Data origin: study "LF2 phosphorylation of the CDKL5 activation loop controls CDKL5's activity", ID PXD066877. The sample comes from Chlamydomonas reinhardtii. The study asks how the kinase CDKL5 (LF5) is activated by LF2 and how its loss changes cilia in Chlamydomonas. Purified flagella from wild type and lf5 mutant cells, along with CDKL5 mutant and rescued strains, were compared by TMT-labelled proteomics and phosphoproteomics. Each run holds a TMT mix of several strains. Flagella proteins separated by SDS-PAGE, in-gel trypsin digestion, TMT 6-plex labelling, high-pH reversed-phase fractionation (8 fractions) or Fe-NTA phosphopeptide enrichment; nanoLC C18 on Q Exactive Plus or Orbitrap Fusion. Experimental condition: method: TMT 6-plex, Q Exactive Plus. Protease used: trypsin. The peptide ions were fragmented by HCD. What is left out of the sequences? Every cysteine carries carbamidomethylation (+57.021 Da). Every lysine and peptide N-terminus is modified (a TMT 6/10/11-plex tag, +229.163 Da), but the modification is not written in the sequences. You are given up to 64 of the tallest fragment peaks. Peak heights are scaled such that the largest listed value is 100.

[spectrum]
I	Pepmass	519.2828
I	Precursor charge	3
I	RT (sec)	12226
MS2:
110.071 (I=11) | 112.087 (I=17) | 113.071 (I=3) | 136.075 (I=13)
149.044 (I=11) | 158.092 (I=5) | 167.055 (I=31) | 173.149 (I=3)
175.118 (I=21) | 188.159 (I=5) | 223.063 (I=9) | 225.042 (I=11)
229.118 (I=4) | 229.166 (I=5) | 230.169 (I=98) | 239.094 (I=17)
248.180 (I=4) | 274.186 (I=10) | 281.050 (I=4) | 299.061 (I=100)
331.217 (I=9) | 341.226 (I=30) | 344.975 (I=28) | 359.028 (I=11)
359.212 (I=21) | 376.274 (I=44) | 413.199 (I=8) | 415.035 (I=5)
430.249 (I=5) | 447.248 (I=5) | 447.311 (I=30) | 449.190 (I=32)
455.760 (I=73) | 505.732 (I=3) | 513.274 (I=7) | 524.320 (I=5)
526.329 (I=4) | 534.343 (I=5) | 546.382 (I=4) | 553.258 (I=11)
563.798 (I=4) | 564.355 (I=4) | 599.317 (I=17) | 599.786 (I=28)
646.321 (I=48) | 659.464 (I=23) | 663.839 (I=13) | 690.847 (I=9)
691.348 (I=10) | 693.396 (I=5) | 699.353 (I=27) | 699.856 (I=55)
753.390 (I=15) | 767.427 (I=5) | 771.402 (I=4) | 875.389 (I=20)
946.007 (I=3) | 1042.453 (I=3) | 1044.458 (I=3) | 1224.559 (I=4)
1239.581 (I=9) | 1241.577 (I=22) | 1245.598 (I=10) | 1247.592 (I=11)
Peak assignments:
ion	m/z
y1 +K	376.27
y2 +A	447.31
y3 +V	546.38
y4 +L	659.46
y6++ +ND(na)	455.76
y7++ +D	513.27
y8++ +T	563.80
y9++ +A	599.32
b1 +E	359.21
b2 +A	430.25
b4 +TD	646.32
y6-NH3++	447.25
a1	331.22
tag ion	230.17
Matches:
* EATDNDLVAK with a sodium ion in place of a proton (+21.982 Da); the site is not settled 0.90
Protein match: PhoD-like phosphatase domain-containing protein (CHLRE_01g045150v5, A0A2K3E7N7); Species: Chlamydomonas reinhardtii; Precursor neutral mass: 1554.827 Da